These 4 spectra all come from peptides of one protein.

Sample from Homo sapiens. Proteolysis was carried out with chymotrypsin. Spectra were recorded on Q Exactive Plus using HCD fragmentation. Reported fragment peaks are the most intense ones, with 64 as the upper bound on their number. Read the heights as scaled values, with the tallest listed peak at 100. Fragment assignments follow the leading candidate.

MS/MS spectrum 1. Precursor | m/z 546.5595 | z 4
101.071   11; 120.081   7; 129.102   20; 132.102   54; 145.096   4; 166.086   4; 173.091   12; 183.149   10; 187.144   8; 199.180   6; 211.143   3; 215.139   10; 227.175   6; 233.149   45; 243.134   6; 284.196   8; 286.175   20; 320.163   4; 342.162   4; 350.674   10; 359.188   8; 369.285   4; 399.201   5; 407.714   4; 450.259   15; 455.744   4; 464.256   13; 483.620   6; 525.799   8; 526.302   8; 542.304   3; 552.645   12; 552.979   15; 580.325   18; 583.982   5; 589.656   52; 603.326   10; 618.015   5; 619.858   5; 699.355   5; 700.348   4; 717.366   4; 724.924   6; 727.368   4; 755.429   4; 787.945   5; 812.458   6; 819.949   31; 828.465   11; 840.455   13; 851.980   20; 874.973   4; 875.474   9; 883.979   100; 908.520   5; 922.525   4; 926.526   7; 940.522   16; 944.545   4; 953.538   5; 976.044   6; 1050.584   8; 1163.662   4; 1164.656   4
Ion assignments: y1 132.102, y2 233.149, b5 603.326, b6 717.366, b6++ 359.188, b7++ 407.714, b8++ 464.256, b13++ 755.429, b14++ 819.949, b15++ 883.979, b15+++ 589.656, b16++ 940.522, b17++ 976.044, y2-H2O 215.139, y3-H2O 286.175, y11-H2O++ 619.858, y13-H2O++ 724.924, b6-H2O 699.355, b6-NH3 700.348, b6-NH3++ 350.674, b7-NH3++ 399.201, b8-NH3++ 455.744, b15-H2O++ 874.973, b15-NH3++ 875.474, precursor-NH3++++ 542.304, internal AT-CO 145.096, internal AT 173.091, internal PI-CO 183.149, internal IL-CO 199.180, internal PI 211.143, internal IL 227.175, internal LE 243.134, imm(Q) 101.071
Hits:
* KAQM(ox)KNPILERLAEQIATL (0.99)

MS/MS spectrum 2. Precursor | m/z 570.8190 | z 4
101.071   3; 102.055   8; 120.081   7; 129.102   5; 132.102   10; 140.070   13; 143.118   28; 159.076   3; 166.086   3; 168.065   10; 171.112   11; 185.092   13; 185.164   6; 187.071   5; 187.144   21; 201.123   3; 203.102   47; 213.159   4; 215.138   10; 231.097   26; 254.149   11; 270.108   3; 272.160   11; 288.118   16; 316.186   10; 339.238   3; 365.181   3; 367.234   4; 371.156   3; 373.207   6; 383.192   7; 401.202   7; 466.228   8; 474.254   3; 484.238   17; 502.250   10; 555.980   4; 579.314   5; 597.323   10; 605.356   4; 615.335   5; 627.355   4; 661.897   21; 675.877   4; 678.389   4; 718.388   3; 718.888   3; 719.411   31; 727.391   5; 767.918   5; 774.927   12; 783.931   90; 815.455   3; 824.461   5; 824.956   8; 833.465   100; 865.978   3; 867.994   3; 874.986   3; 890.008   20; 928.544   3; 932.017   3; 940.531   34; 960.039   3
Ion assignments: y1 132.102, y3 316.186, y10++ 605.356, y11++ 661.897, y12++ 719.411, y13++ 783.931, y14++ 833.465, y14+++ 555.980, y15++ 890.008, y16++ 940.531, y16+++ 627.355, b2 231.097, b3 288.118, b4 401.202, b5 502.250, b6 615.335, y2-H2O 201.123, y13-H2O++ 774.927, y14-H2O++ 824.461, y14-NH3++ 824.956, y16-NH3++ 932.017, b3-H2O 270.108, b4-H2O 383.192, b5-H2O 484.238, b6-H2O 597.323, a2 203.102, a4 373.207, a5 474.254, internal GI-CO 143.118, internal EG-CO 159.076, internal GI 171.112, internal PS 185.092, internal IV-CO 185.164, internal EG 187.071, internal IT-CO 187.144, internal IV 213.159, internal IT 215.138, internal GIT-H2O 254.149, internal GIT 272.160, imm(E) 102.055
Hits:
* TEGITIVEDINKRREPLPSL (0.99)

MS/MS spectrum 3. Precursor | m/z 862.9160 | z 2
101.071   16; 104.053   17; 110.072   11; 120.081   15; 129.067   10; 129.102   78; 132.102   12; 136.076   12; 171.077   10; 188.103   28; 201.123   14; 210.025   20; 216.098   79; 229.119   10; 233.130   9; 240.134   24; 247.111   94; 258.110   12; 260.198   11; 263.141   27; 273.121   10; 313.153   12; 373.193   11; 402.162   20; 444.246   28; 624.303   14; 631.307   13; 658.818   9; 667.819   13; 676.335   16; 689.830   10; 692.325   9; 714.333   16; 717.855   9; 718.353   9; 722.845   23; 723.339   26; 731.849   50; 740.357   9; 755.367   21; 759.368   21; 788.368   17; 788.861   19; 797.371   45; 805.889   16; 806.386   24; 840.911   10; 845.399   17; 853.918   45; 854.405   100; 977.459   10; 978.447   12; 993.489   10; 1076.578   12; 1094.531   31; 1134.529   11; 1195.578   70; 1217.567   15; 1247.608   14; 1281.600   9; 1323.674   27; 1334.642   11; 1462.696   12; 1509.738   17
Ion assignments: y1 132.102, y2 263.141, y8 993.489, y9 1094.531, y10 1195.578, y11 1323.674, y13 1509.738, y13++ 755.367, y14++ 805.889, b2 216.098, b3 273.121, b4 402.162, b6 631.307, b10 1134.529, b11 1247.608, b11++ 624.303, b12 1334.642, b12++ 667.819, b13 1462.696, b13++ 731.849, b14++ 797.371, y3-H2O 373.193, y12-H2O++ 717.855, y12-NH3++ 718.353, b7-H2O 714.333, b8-H2O 845.399, b12-H2O++ 658.818, b13-H2O++ 722.845, b13-NH3++ 723.339, b14-H2O++ 788.368, b14-NH3++ 788.861, a2 188.103, precursor-H2O++ 853.918, precursor-NH3++ 854.405, internal LS 201.123, internal DL 229.119, imm(Q) 101.071, imm(M) 104.053, y14++ isotope 806.386
Hits:
* NTGEKTTMRDLSQML (0.99)

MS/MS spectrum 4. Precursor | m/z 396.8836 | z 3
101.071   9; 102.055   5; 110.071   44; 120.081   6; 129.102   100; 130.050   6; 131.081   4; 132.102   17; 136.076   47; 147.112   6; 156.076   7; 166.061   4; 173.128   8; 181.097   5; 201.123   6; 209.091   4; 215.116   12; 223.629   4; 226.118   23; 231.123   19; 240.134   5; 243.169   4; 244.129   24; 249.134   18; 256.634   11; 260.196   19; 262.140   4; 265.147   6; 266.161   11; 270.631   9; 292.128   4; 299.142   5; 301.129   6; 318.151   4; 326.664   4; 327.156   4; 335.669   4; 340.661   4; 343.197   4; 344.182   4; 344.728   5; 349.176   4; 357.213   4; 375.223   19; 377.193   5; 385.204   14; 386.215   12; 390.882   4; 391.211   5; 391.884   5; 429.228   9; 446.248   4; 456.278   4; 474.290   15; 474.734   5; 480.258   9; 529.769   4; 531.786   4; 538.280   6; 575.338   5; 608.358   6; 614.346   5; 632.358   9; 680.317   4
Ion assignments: y1 132.102, y2 260.196, y3 375.223, y4 474.290, y5 575.338, y6 632.358, b2 266.161, b3 429.228, b3++ 215.116, y2-NH3 243.169, y3-H2O 357.213, y4-H2O 456.278, y6-H2O 614.346, b2-NH3 249.134, b4-NH3++ 270.631, b5-NH3++ 299.142, b6-H2O++ 349.176, precursor-H2O+++ 390.882, precursor-NH3+++ 391.211, internal TV-CO 173.128, internal TV 201.123, internal DK 244.129, internal YQ 292.128, internal HY 301.129, internal VDK 343.197, imm(Q) 101.071, imm(H) 110.071, imm(Y) 136.076
Hits:
* KHYQGTVDKL (0.99)

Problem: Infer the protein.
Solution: Syntaxin-binding protein 1 (STXBP1, P61764).

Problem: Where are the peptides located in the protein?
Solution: TEGITIVEDINKRREPLPSL (52-71), KAQMKNPILERLAEQIATL (161-179), NTGEKTTMRDLSQML (317-331), KHYQGTVDKL (356-365).

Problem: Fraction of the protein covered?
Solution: The sequence coverage is 64 of 594 residues, equal to 11%.